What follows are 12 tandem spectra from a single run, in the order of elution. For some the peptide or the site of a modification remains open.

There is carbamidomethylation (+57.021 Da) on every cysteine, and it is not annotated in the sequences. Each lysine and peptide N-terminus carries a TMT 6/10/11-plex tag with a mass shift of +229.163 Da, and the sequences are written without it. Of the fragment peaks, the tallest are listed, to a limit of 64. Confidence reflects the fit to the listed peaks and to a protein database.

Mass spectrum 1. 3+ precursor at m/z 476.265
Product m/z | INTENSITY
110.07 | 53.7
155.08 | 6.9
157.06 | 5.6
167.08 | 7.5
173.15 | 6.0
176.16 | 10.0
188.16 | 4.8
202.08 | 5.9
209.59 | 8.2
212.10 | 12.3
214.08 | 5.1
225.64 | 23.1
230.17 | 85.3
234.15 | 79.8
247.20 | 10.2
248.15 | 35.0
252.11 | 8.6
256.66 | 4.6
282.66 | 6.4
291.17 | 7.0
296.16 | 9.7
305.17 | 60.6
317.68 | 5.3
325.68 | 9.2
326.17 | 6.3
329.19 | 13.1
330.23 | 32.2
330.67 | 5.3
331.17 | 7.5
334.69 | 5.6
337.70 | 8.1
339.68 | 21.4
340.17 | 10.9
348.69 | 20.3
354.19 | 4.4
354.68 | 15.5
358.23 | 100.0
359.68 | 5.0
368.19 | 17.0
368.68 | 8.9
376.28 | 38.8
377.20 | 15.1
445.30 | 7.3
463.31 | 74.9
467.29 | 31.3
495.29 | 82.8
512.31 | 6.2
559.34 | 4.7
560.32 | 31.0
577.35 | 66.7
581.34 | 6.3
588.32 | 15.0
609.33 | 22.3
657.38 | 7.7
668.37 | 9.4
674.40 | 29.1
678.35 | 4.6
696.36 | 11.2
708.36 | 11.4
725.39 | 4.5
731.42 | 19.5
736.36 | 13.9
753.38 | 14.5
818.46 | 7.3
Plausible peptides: {"QHNSGPNSK": "99%"}
Neutral mass: 1425.773 Da
Fragment annotation: y1 at 376.28 | y2 at 463.31 | y3 at 577.35 | y4 at 674.40 | y4^2 at 337.70 | y5 at 731.42 | y6 at 818.46 | b1 at 358.23 | b2 at 495.29 | b2^2 at 248.15 | b3 at 609.33 | b3^2 at 305.17 | b4 at 696.36 | b4^2 at 348.69 | b5 at 753.38 | b5^2 at 377.20 | y2-H2O at 445.30 | y3-H2O at 559.34 | y3-NH3 at 560.32 | y4-NH3 at 657.38 | y4-NH3^2 at 329.19 | b3-H2O^2 at 296.16 | b4-H2O at 678.35 | b4-H2O^2 at 339.68 | b4-NH3^2 at 340.17 | b5-NH3 at 736.36 | b5-H2O^2 at 368.19 | b5-NH3^2 at 368.68 | a1 at 330.23 | a2 at 467.29 | a3 at 581.34 | a4 at 668.37 | a5 at 725.39 | internal GP at 155.08 | internal NS at 202.08 | internal PN at 212.10 | internal HN at 252.11 | Imm-H at 110.07 | cleaved tag at 230.17

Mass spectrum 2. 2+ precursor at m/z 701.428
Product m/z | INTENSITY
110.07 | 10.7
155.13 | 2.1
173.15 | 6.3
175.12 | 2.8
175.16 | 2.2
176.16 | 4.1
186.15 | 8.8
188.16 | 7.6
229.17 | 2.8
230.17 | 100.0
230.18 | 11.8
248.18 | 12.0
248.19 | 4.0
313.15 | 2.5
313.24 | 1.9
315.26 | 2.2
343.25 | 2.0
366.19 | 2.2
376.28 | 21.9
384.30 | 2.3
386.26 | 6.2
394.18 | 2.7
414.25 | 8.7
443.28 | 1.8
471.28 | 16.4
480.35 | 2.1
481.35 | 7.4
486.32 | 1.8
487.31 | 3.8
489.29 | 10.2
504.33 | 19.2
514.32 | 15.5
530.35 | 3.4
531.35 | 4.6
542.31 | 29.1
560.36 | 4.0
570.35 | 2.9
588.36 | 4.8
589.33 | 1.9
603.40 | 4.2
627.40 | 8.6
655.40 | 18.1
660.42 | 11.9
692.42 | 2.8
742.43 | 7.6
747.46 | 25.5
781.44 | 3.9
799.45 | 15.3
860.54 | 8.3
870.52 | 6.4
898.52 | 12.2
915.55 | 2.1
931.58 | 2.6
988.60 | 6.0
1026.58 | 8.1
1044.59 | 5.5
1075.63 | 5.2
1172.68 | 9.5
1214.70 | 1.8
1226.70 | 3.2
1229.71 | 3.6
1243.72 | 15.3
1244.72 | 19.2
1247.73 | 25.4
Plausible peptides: {"PSGAISGVQK": "99%"}
Neutral mass: 1400.841 Da
Fragment annotation: y1 at 376.28 | y2 at 504.33 | y3 at 603.40 | y4 at 660.42 | y5 at 747.46 | y6 at 860.54 | y7 at 931.58 | y8 at 988.60 | y9 at 1075.63 | b2 at 414.25 | b3 at 471.28 | b4 at 542.31 | b5 at 655.40 | b6 at 742.43 | b7 at 799.45 | b8 at 898.52 | b9 at 1026.58 | y2-H2O at 486.32 | y2-NH3 at 487.31 | b7-H2O at 781.44 | a2 at 386.26 | a3 at 443.28 | a4 at 514.32 | a5 at 627.40 | a8 at 870.52 | prec-H2O^2 at 692.42 | cleaved tag at 230.17

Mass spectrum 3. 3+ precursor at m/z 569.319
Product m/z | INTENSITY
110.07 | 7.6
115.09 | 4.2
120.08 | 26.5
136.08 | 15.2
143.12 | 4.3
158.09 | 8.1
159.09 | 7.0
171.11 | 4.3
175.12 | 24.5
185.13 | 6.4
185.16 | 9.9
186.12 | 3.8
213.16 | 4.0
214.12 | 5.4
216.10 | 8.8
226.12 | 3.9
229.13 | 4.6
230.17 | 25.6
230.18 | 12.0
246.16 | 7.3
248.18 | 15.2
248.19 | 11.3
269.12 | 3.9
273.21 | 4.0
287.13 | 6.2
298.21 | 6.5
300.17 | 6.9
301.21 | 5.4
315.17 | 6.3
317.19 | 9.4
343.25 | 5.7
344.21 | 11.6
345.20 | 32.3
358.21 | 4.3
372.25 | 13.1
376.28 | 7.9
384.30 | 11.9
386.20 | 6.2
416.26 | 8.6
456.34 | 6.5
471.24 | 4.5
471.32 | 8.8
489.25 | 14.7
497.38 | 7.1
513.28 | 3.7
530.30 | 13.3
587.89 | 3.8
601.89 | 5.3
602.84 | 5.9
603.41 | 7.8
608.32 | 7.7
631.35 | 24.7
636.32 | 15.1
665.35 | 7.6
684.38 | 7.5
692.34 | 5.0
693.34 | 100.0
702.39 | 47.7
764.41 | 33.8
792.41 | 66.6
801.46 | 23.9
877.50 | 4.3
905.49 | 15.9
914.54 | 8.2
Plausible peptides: {"N(deam)GSFGVLVATNVAAR": "98%"}
Neutral mass: 1704.935 Da
Fragment annotation: y1 at 175.12 | y2 at 246.16 | y3 at 317.19 | y4 at 416.26 | y5 at 530.30 | y6 at 631.35 | y7 at 702.39 | y8 at 801.46 | y9 at 914.54 | b1 at 345.20 | b3 at 489.25 | b4 at 636.32 | b5 at 693.34 | b6 at 792.41 | b7 at 905.49 | y1-NH3 at 158.09 | y2-NH3 at 229.13 | y3-NH3 at 300.17 | y5-NH3 at 513.28 | y7-H2O at 684.38 | b3-H2O at 471.24 | a4 at 608.32 | a5 at 665.35 | a6 at 764.41 | a7 at 877.50 | internal VA-CO at 143.12 | internal VA at 171.11 | internal VL-CO at 185.16 | internal NV-CO at 186.12 | internal VL at 213.16 | internal NV at 214.12 | internal TN at 216.10 | internal ATN-H2O at 269.12 | internal ATN at 287.13 | internal TNV at 315.17 | internal VATN at 386.20 | Imm-F at 120.08 | cleaved tag at 230.17

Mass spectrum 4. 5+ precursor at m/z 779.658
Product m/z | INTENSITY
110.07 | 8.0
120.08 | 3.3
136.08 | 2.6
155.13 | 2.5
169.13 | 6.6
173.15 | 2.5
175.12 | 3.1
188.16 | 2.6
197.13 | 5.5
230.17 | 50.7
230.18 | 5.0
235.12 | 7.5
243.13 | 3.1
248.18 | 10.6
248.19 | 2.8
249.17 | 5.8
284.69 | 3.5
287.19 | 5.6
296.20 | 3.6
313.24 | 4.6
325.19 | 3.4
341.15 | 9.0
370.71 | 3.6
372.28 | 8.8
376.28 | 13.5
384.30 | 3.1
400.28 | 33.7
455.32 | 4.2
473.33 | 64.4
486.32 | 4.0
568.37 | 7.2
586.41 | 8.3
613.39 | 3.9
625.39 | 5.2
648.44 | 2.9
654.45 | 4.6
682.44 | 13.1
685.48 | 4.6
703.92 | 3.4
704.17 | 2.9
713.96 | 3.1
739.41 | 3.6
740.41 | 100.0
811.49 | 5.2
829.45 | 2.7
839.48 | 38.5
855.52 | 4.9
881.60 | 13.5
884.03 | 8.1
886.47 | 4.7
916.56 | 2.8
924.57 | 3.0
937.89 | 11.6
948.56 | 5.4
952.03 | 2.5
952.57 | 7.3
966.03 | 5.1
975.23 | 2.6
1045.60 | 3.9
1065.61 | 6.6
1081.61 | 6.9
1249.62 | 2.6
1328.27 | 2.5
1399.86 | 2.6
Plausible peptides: {"GLPAGDVLEPVQKPHEGPGEMGKPVVIPK isolated at M+2": "98%"}
Neutral mass: 3893.254 Da (M+2 peak)
Fragment annotation: y1 at 376.28 | y2 at 473.33 | y3 at 586.41 | y4 at 685.48 | y6 at 881.60 | y8^2 at 648.44 | y9^2 at 713.96 | y12^2 at 855.52 | y13^2 at 884.03 | y14^2 at 948.56 | y16^2 at 1065.61 | y20^3 at 937.89 | b1 at 287.19 | b2 at 400.28 | b4 at 568.37 | b5 at 625.39 | b6 at 740.41 | b7 at 839.48 | b8 at 952.57 | b9 at 1081.61 | y2-H2O at 455.32 | a2 at 372.28 | a7 at 811.49 | a8 at 924.57 | internal PV-CO at 169.13 | internal PV at 197.13 | internal PH at 235.12 | internal LE at 243.13 | internal PVV at 296.20 | internal PVQ at 325.19 | internal PAGD at 341.15 | internal QK at 486.32 | internal PVQK at 682.44 | internal PGEMGK at 829.45 | internal PVQKPH at 916.56 | Imm-H at 110.07 | cleaved tag at 230.17

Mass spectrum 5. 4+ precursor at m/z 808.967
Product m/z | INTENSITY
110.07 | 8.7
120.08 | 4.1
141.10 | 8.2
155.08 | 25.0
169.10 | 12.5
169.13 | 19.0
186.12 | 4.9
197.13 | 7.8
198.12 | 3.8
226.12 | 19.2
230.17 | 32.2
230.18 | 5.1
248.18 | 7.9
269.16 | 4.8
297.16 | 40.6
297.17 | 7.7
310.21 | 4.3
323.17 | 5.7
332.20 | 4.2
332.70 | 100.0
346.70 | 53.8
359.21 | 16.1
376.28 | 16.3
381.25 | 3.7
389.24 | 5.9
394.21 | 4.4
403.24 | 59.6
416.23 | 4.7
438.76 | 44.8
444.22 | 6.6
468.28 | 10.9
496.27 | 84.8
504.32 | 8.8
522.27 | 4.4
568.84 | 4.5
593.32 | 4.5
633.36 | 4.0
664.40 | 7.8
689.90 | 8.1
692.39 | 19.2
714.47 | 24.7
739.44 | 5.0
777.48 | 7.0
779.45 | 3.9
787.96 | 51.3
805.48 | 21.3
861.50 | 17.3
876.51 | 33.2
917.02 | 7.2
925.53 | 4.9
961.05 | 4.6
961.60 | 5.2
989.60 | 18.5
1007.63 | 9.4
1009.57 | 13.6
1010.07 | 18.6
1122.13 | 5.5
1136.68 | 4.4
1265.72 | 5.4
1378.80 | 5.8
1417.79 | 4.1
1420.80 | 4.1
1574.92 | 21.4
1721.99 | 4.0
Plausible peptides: {"EHPVLALPGAPAQFPVLEEHRPLQK isolated at M+1": "99%"}
Neutral mass: 3231.839 Da (M+1 peak)
Fragment annotation: y1 at 376.28 | y4 at 714.47 | y6 at 1007.63 | y6^2 at 504.32 | y7 at 1136.68 | y7^2 at 568.84 | y8 at 1265.72 | y8^2 at 633.36 | y9 at 1378.80 | y9^2 at 689.90 | y10^2 at 739.44 | y11 at 1574.92 | y11^2 at 787.96 | y12 at 1721.99 | y12^2 at 861.50 | y13^2 at 925.53 | y14^2 at 961.05 | y15^2 at 1009.57 | y18^2 at 1122.13 | b1 at 359.21 | b2 at 496.27 | b3 at 593.32 | b3^2 at 297.17 | b4 at 692.39 | b4^2 at 346.70 | b5 at 805.48 | b5^2 at 403.24 | b6 at 876.51 | b6^2 at 438.76 | b7 at 989.60 | y11-NH3^2 at 779.45 | y13-NH3^2 at 917.02 | a2 at 468.28 | a4 at 664.40 | a5 at 777.48 | a7 at 961.60 | internal AP-CO at 141.10 | internal PG at 155.08 | internal AP at 169.10 | internal PV-CO at 169.13 | internal PV at 197.13 | internal PGA at 226.12 | internal PAQ at 297.16 | internal PVL at 310.21 | internal PGAP at 323.17 | internal PVLA at 381.25 | internal PGAPA at 394.21 | internal PAQF at 444.22 | internal PGAPAQ at 522.27 | Imm-H at 110.07 | Imm-F at 120.08 | cleaved tag at 230.17 | y15^2 13C at 1010.07

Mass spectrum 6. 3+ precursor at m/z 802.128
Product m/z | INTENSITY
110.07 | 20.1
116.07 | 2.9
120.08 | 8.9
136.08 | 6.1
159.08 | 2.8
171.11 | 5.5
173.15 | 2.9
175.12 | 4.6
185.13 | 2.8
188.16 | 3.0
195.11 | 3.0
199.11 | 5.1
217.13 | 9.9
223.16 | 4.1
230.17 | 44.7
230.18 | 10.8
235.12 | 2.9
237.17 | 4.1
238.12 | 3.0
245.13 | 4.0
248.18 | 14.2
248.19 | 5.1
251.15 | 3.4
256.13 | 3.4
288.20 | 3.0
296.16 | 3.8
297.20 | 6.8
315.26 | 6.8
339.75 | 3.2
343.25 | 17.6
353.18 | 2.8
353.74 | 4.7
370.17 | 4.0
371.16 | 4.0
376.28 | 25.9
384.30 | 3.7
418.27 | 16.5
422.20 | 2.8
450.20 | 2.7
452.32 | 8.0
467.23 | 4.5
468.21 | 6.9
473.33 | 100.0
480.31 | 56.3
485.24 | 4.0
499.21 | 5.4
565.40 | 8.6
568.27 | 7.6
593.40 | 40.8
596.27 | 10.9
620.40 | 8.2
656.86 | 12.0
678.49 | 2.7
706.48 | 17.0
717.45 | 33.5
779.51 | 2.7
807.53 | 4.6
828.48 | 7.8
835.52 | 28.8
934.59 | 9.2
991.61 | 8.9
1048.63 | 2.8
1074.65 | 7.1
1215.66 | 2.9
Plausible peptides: {"LHIIEVGTPPTGN(deam)QPFPK": "75%", "LHIIEVGTPPTGNQ(deam)PFPK": "15%"}
The doubt is over which residue is modified.
Neutral mass: 2403.362 Da
Fragment annotation, taking the likeliest candidate: y1 at 376.28 | y2 at 473.33 | y2^2 at 237.17 | y3 at 620.40 | y4 at 717.45 | y9 at 1215.66 | y10^2 at 656.86 | b1 at 343.25 | b2 at 480.31 | b3 at 593.40 | b3^2 at 297.20 | b4 at 706.48 | b4^2 at 353.74 | b5 at 835.52 | b5^2 at 418.27 | b6 at 934.59 | b7 at 991.61 | y5-NH3 at 828.48 | b8-H2O at 1074.65 | a1 at 315.26 | a2 at 452.32 | a3 at 565.40 | a4 at 678.49 | a5 at 807.53 | internal GT at 159.08 | internal TP-CO at 171.11 | internal PP at 195.11 | internal TP at 199.11 | internal PF-CO at 217.13 | internal HI-CO at 223.16 | internal GTP-H2O at 238.12 | internal PF at 245.13 | internal HI at 251.15 | internal GTP at 256.13 | internal TPP at 296.16 | internal GTPP at 353.18 | internal PTGN(deam) at 371.16 | internal PPTGN(deam) at 468.21 | internal PTGN(deam)Q at 499.21 | internal PPTGN(deam)Q at 596.27 | Imm-H at 110.07 | Imm-F at 120.08 | cleaved tag at 230.17

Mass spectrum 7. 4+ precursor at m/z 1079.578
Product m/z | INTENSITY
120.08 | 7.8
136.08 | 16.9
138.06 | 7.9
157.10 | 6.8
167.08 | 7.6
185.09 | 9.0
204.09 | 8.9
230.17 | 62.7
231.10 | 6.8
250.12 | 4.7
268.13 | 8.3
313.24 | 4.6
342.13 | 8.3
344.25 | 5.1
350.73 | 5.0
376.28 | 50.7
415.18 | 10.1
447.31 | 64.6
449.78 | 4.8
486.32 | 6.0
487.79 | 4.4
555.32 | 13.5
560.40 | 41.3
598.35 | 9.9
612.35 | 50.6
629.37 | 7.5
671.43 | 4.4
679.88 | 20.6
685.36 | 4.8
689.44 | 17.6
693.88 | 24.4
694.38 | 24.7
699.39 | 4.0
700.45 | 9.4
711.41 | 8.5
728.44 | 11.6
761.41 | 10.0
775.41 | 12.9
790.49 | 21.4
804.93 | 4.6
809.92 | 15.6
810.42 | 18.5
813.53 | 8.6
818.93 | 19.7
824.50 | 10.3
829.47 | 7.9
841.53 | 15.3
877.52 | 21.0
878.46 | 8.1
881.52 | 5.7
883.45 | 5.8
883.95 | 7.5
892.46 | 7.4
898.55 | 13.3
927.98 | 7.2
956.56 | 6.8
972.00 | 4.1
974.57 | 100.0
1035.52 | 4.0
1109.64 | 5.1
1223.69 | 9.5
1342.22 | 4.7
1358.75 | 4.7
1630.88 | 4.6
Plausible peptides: {"RGWVLGPNNYYSFASQQQKPEDTTIPSTELAK isolated at M+2": "99%"}
Neutral mass: 4314.283 Da (M+2 peak)
Fragment annotation: y1 at 376.28 | y2 at 447.31 | y3 at 560.40 | y4 at 689.44 | y5 at 790.49 | y6 at 877.52 | y7 at 974.57 | y7^2 at 487.79 | y13 at 1630.88 | b3 at 629.37 | b4 at 728.44 | b5 at 841.53 | b6 at 898.55 | b6^2 at 449.78 | b8 at 1109.64 | b8^2 at 555.32 | b9 at 1223.69 | b9^2 at 612.35 | b10^2 at 693.88 | b11^2 at 775.41 | b12^2 at 818.93 | b13^2 at 892.46 | b14^2 at 927.98 | b16^2 at 1035.52 | b19^2 at 1342.22 | y4-H2O at 671.43 | y7-H2O at 956.56 | y11-NH3^2 at 694.38 | b4-NH3 at 711.41 | b5-NH3 at 824.50 | b6-NH3 at 881.52 | b10-NH3^2 at 685.36 | b12-H2O^2 at 809.92 | b13-H2O^2 at 883.45 | b13-NH3^2 at 883.95 | a4 at 700.45 | a5 at 813.53 | internal PS-CO at 157.10 | internal PS-H2O at 167.08 | internal PS at 185.09 | internal TE at 231.10 | internal PED at 342.13 | internal PSTE at 415.18 | internal QK at 486.32 | internal KPED at 699.39 | Imm-F at 120.08 | Imm-Y at 136.08 | cleaved tag at 230.17 | b12-H2O^2 13C at 810.42

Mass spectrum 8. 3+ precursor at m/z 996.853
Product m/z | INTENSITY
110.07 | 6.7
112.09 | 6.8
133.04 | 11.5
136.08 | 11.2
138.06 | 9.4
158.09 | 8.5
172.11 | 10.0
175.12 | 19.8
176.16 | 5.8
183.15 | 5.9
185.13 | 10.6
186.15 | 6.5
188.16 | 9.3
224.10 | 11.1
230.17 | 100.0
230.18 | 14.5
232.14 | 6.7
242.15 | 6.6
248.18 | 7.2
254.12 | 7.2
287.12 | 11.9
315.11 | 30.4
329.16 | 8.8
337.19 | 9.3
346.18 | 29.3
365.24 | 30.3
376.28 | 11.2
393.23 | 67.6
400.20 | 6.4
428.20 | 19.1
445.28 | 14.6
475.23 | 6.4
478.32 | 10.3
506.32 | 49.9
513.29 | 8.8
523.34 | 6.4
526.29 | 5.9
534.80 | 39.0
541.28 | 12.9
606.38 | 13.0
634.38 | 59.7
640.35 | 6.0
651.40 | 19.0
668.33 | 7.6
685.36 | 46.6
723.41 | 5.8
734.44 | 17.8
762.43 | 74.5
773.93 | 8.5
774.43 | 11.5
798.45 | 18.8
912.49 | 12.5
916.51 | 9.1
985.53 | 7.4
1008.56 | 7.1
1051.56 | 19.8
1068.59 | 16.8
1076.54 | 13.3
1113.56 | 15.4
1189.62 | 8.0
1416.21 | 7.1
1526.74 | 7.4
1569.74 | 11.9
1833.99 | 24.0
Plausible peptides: {"YLQQPGCLLVGTNMDNRLPLENGR isolated at M+1": "99%"}
Neutral mass: 2987.537 Da (M+1 peak)
Fragment annotation: y1 at 175.12 | y2 at 232.14 | y3 at 346.18 | y4 at 475.23 | y6 at 685.36 | y7 at 798.45 | y9 at 1068.59 | y9^2 at 534.80 | y20^2 at 1113.56 | b1 at 393.23 | b2 at 506.32 | b3 at 634.38 | b4 at 762.43 | b6 at 916.51 | b7 at 1076.54 | b8 at 1189.62 | y1-NH3 at 158.09 | y3-NH3 at 329.16 | y6-NH3 at 668.33 | y9-NH3 at 1051.56 | y9-NH3^2 at 526.29 | y14-NH3 at 1569.74 | a1 at 365.24 | a2 at 478.32 | a3 at 606.38 | a4 at 734.44 | internal LQ at 242.15 | internal PGC at 315.11 | internal PGCL at 428.20 | internal PGCLL at 541.28 | internal PGCLLV at 640.35 | Imm-R-NH3 at 112.09 | Imm-C(cam) at 133.04 | Imm-Y at 136.08 | cleaved tag at 230.17

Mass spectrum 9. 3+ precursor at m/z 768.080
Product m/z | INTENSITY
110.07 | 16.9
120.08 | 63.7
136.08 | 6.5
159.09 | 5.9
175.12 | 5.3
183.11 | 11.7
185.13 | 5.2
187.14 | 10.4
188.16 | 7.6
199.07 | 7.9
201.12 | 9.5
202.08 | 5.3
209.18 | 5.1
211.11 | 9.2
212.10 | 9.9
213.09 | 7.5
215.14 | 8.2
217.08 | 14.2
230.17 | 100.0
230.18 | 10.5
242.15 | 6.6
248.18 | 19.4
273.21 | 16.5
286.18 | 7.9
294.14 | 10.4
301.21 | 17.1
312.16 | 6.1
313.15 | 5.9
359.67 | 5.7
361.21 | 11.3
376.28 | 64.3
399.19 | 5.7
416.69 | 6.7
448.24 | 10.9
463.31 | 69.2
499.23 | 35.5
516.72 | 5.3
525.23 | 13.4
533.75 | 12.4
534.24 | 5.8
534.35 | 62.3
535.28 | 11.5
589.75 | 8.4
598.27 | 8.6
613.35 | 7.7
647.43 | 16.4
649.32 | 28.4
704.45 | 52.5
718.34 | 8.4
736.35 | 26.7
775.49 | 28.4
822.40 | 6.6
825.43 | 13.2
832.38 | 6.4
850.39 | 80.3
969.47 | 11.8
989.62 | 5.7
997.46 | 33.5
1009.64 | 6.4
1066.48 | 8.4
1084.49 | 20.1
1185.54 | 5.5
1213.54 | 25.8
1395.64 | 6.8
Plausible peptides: {"MSSNSNFSEVTLAGLASK isolated at M+1": "99%"}
Neutral mass: 2301.218 Da (M+1 peak)
Fragment annotation: y1 at 376.28 | y2 at 463.31 | y3 at 534.35 | y4 at 647.43 | y5 at 704.45 | y6 at 775.49 | y8 at 989.62 | b1 at 361.21 | b2 at 448.24 | b3 at 535.28 | b4 at 649.32 | b5 at 736.35 | b6 at 850.39 | b7 at 997.46 | b8 at 1084.49 | b9 at 1213.54 | b5-H2O at 718.34 | b6-H2O at 832.38 | b8-H2O at 1066.48 | b11-H2O at 1395.64 | a6 at 822.40 | a7 at 969.47 | a9 at 1185.54 | internal VT-H2O at 183.11 | internal LA at 185.13 | internal TL-CO at 187.14 | internal SE-H2O at 199.07 | internal VT at 201.12 | internal SN at 202.08 | internal TL at 215.14 | internal SE at 217.08 | internal LAG at 242.15 | internal TLA at 286.18 | Imm-F at 120.08 | cleaved tag at 230.17

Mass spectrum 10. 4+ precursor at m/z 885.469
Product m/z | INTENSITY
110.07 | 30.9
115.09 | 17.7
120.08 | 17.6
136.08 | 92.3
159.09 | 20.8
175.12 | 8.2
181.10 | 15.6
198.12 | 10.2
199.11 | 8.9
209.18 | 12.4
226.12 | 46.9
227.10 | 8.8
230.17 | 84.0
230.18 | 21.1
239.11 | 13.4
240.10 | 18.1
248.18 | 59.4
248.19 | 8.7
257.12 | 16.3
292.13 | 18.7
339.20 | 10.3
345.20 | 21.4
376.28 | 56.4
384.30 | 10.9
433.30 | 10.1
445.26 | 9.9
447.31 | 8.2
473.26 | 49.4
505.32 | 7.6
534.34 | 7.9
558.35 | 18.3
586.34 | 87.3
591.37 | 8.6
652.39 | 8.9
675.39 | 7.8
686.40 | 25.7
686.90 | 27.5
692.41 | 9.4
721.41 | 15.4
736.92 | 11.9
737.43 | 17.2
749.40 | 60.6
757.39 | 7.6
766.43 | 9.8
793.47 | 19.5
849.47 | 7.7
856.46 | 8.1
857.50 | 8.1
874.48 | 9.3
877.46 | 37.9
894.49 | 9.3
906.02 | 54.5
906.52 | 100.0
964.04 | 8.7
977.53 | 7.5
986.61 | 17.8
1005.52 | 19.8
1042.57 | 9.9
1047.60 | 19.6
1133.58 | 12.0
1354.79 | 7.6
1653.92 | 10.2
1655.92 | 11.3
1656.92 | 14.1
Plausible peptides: {"DQLYQQQYQWDPQLTPARPQGLFEK isolated at M+3": "99%"}
Neutral mass: 3537.847 Da (M+3 peak)
Fragment annotation: y1 at 376.28 | y2 at 505.32 | y3 at 652.39 | y7 at 1047.60 | y10^2 at 686.40 | y11^2 at 736.92 | y12^2 at 793.47 | y13^2 at 857.50 | y14^2 at 906.02 | b1 at 345.20 | b2 at 473.26 | b3 at 586.34 | b4 at 749.40 | b5 at 877.46 | b6 at 1005.52 | b7 at 1133.58 | a2 at 445.26 | a3 at 558.35 | a4 at 721.41 | a5 at 849.47 | a6 at 977.53 | internal TP-H2O at 181.10 | internal PQ-CO at 198.12 | internal TP at 199.11 | internal PQ at 226.12 | internal QQ at 257.12 | internal YQ at 292.13 | internal PQL at 339.20 | Imm-F at 120.08 | Imm-Y at 136.08 | Imm-W at 159.09 | cleaved tag at 230.17 | y10^2 13C at 686.90 | y11^2 13C at 737.43 | y14^2 13C at 906.52

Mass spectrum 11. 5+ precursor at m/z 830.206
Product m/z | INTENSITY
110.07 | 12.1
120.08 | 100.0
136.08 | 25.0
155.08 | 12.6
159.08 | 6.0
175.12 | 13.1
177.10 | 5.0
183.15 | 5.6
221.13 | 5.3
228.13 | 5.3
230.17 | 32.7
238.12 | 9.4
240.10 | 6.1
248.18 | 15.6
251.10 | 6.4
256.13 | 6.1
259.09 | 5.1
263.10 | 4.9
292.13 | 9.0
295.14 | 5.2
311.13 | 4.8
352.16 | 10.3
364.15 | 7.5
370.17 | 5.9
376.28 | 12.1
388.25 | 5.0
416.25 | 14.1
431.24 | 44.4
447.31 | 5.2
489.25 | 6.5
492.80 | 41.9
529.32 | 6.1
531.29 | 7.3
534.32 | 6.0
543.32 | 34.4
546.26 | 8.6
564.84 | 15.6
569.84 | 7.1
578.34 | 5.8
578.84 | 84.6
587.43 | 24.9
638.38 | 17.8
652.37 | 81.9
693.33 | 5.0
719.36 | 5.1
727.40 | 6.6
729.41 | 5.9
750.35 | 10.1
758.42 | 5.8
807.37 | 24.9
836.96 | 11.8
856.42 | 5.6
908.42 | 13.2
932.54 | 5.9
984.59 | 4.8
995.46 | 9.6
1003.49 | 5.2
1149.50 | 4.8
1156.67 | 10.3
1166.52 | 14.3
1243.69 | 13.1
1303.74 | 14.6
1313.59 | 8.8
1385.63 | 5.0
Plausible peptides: {"KPGAGDTAFPGTGGFSATFDYQQAFGNSTGGFDGQAR isolated at M+3": "90%"}
Neutral mass: 4145.994 Da (M+3 peak)
Fragment annotation: y1 at 175.12 | y4 at 431.24 | y5 at 546.26 | y6 at 693.33 | y7 at 750.35 | y8 at 807.37 | y9 at 908.42 | y10 at 995.46 | y12 at 1166.52 | y13 at 1313.59 | b1 at 587.43 | b6 at 984.59 | b6^2 at 492.80 | b7^2 at 543.32 | b8 at 1156.67 | b8^2 at 578.84 | b9 at 1303.74 | b9^2 at 652.37 | b11^2 at 729.41 | b14^2 at 836.96 | y12-NH3 at 1149.50 | b7-H2O^2 at 534.32 | b8-H2O^2 at 569.84 | internal PG at 155.08 | internal GT at 159.08 | internal PGT-H2O at 238.12 | internal PGT at 256.13 | internal FD at 263.10 | internal YQ at 292.13 | internal TFD at 364.15 | internal PGTGG at 370.17 | Imm-F at 120.08 | Imm-Y at 136.08 | cleaved tag at 230.17

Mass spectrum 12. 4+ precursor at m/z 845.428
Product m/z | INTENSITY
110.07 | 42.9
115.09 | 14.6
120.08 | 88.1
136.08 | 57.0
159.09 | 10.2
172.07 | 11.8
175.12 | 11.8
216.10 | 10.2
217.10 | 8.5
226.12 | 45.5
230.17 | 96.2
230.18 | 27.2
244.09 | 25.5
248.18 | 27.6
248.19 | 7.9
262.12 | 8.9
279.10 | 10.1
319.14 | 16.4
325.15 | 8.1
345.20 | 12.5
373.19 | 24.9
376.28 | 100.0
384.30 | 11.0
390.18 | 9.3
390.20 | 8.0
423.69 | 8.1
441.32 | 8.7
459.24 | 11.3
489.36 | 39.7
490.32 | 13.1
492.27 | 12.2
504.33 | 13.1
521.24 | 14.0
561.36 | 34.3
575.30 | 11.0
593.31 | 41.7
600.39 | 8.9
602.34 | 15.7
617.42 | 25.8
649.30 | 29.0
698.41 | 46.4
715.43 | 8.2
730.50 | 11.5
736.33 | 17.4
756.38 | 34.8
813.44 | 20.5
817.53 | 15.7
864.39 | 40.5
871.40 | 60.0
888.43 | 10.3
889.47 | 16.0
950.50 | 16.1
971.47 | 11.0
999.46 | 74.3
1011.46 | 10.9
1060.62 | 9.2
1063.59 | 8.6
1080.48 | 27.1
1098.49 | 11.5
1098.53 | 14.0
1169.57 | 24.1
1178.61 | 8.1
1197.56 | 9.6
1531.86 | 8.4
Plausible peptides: {"DFTYDQVAFN(deam)GLPQFVQDLHDHGQK": "85%"}
Neutral mass: 3377.683 Da
Fragment annotation: y1 at 376.28 | y2 at 504.33 | y3 at 561.36 | y4 at 698.41 | y5 at 813.44 | y6 at 950.50 | y7 at 1063.59 | y8 at 1178.61 | y13^2 at 889.47 | b1 at 345.20 | b2 at 492.27 | b3 at 593.31 | b4 at 756.38 | b5 at 871.40 | b6 at 999.46 | b7 at 1098.53 | b8 at 1169.57 | b3-H2O at 575.30 | a6 at 971.47 | internal DQ-CO at 216.10 | internal PQ at 226.12 | internal DQ at 244.09 | internal YD at 279.10 | internal PQF at 373.19 | Imm-H at 110.07 | Imm-F at 120.08 | Imm-Y at 136.08 | cleaved tag at 230.17

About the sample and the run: The sample comes from Homo sapiens. Sample conditions: run type: fraction series; material: cells; fraction: 6. The proteins underwent trypsin digestion. The instrument was Q Exactive HF, and the fragmentation method was HCD.